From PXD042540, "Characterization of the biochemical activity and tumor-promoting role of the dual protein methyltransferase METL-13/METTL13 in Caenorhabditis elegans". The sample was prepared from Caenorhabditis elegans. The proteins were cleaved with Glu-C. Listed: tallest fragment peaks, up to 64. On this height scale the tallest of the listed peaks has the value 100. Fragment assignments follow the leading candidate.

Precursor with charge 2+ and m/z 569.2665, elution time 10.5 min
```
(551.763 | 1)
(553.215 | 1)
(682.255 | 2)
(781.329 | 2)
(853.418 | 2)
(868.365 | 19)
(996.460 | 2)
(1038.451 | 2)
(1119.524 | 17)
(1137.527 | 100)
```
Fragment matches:
| m/z | ion |
|---|---|
| 553.215 | y4 |
| 682.255 | y5 +E |
| 781.329 | y6 +V |
| 868.365 | y7 +S |
| 996.460 | y8 +K |
| 853.418 | b7 |
| 1137.527 | prec |
Ranking:
#1 [Acetyl]-VKSVEMHHE, probability 85%
#2 other, probability 15%
Error: -8.8 ppm | Backbone bonds with an ion: 6 of 8 | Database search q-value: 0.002 | Protein match: Elongation factor 1-alpha (eef-1A.1, P53013) | Organism: Caenorhabditis elegans | Stretches of unproven order: M6-H7, H8-E9